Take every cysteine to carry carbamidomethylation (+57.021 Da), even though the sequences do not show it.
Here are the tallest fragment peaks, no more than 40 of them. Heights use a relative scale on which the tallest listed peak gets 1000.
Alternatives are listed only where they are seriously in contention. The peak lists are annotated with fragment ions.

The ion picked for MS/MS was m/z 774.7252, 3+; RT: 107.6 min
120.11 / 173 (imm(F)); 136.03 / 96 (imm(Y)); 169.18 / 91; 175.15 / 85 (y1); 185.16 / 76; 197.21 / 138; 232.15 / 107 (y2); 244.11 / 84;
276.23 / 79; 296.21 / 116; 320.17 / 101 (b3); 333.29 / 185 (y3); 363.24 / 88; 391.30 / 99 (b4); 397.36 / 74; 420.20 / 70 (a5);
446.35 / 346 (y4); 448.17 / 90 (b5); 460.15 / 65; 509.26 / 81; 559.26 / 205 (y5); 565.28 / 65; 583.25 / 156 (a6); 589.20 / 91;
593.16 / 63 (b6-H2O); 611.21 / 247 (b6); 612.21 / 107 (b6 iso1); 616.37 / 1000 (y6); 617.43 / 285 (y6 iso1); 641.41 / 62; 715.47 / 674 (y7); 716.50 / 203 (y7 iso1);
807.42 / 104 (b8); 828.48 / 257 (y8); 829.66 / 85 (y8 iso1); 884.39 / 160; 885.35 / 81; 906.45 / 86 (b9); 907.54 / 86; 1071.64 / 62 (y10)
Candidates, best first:
- N(deam)GFAGYPVVTEDNELVGIITGR | high, 98%
Mass error: -0.1 ppm | Backbone bonds with an ion: 15 of 21 | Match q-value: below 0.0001 | Neutral mass: 2321.154 Da | Residues the ladder does not order: N1-F3, P7-V8, T10-D12, N13-E14

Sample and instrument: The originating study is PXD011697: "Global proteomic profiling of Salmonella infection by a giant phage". Sample conditions: organism: Salmonella enterica serovar Typhimurium; material: cells; medium: M9CA medium with glucose. The digest was prepared with trypsin. Instrument = Orbitrap Fusion Lumos. Fragments were measured at unit resolution, so match them within 0.5 m/z.